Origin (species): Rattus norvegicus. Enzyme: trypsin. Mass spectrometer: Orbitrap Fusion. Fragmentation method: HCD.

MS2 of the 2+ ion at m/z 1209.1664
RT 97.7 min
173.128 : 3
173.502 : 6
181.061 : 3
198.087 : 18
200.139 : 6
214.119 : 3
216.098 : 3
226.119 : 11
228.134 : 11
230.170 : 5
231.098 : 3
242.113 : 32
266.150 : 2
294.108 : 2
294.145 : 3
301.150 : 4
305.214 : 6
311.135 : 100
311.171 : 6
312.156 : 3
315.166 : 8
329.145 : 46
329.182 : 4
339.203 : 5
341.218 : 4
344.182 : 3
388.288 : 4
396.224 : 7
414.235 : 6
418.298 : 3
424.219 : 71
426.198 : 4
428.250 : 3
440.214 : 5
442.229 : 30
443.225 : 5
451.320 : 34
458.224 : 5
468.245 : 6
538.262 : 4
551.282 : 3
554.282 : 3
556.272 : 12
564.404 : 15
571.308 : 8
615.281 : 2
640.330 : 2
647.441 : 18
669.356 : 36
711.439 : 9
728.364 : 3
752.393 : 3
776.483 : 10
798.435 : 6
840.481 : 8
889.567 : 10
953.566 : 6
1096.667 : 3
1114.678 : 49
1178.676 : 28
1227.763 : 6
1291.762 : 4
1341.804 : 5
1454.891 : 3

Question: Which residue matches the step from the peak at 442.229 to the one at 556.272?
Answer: Gap of 114.043 observed, consistent with residue mass 114.043 for asparagine (N).

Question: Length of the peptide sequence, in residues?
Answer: 18 residues long.

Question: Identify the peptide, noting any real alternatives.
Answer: [+42.0106]-AQSINITELNLPQLEM[+15.9949]LK[+304.2071] (prob. 99%)

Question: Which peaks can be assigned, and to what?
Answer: 451.320 y1, 564.404 y2, 711.439 y3, 840.481 y4, 953.566 y5, 1178.676 y7, 1291.762 y8, 242.113 b2, 329.145 b3, 442.229 b4, 556.272 b5, 669.356 b6, 647.441 y3-CH4SO, 776.483 y4-CH4SO, 889.567 y5-CH4SO, 1114.678 y7-CH4SO, 1227.763 y8-CH4SO, 1341.804 y9-CH4SO, 1454.891 y10-CH4SO, 311.135 b3-H2O, 424.219 b4-H2O, 538.262 b5-H2O, 752.393 b7-H2O, 214.119 a2, 301.150 a3, 414.235 a4, 198.087 QS-H2O internal, 200.139 IN-CO internal, 216.098 QS internal, 226.119 PQ internal, 228.134 IN internal, 231.098 TE internal, 311.171 QSI-H2O internal, 315.166 SIN internal, 329.182 QSI internal, 339.203 LPQ internal, 341.218 INI internal, 344.182 ITE internal, 428.250 SINI internal, 443.225 QSIN internal, 458.224 NITE internal, 468.245 PQLE internal, 615.281 PQLEM[+15.9949] internal, 728.364 PQLEM[+15.9949]L internal, 305.214 whole tag

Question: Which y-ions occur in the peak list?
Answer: y1, y2, y3, y4, y5, y7 and y8.